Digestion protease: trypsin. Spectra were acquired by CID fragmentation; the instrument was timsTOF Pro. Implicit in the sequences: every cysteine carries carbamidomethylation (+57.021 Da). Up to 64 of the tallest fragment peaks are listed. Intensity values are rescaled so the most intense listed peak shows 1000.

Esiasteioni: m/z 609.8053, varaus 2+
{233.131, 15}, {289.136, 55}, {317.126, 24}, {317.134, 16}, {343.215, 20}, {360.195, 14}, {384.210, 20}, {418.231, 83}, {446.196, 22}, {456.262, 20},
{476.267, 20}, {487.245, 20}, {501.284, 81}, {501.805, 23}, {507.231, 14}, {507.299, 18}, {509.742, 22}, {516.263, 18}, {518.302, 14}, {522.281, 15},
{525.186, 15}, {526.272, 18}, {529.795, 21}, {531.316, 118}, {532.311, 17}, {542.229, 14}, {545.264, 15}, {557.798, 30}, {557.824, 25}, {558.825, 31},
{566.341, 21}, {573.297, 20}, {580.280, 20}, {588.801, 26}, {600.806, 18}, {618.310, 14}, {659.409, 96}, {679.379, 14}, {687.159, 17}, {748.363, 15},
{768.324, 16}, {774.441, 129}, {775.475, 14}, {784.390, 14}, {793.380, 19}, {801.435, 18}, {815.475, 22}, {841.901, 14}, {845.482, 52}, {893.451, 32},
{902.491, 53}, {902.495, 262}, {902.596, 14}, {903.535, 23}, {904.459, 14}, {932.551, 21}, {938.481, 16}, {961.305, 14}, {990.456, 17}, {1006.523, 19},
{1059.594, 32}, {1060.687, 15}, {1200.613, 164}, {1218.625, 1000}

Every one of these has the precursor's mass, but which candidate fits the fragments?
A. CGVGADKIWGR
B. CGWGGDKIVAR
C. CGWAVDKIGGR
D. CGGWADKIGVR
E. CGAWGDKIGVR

The answer is A, CGVGADKIWGR.

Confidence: 99%
Annotated peaks:
289.136	a3
317.126	b3
418.231	y3
501.284	y9++
529.795	y10++
531.316	y4
600.806	parent-H2O++
659.409	y5
774.441	y6
845.482	y7
902.491	y8